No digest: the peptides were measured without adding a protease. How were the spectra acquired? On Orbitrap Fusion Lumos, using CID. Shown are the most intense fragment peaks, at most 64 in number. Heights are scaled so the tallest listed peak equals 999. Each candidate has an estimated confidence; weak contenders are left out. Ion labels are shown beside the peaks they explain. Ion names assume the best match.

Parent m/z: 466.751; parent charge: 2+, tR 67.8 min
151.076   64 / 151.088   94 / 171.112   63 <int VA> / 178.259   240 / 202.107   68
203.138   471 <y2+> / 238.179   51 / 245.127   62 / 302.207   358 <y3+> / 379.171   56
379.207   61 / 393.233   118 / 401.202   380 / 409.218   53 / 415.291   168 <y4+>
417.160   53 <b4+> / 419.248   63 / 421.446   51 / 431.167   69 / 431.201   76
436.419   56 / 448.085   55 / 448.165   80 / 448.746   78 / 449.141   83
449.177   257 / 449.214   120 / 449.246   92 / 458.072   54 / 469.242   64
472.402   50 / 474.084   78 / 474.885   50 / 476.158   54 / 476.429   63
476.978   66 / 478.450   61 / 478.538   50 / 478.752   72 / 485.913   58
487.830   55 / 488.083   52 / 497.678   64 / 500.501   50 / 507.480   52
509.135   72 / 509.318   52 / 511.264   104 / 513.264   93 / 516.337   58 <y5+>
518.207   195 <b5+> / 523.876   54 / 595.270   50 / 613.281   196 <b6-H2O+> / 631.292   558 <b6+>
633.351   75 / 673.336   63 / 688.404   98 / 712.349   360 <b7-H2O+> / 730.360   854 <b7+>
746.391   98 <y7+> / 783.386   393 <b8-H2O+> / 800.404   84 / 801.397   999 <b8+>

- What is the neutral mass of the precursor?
  The value is 931.487 Da, the product of (m/z − 1.00728) and 2.

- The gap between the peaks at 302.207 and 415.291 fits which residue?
  The distance between the peaks is 113.084, which fits the residue mass of leucine or isoleucine (L/I), 113.084.

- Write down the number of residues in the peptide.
  Residue count: 9.

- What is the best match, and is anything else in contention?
  SVDDTIVAL, probability 0.99

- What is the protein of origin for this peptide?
  Nuclear pore complex protein Nup98-Nup96 (NUP98, P52948), residues 683 to 691.

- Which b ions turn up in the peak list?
  b4, b5, b6, b7 and b8.

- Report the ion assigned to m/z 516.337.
  The ion at m/z 516.337 is y5+, corresponding to the last 5 residues (TIVAL), charge 1+.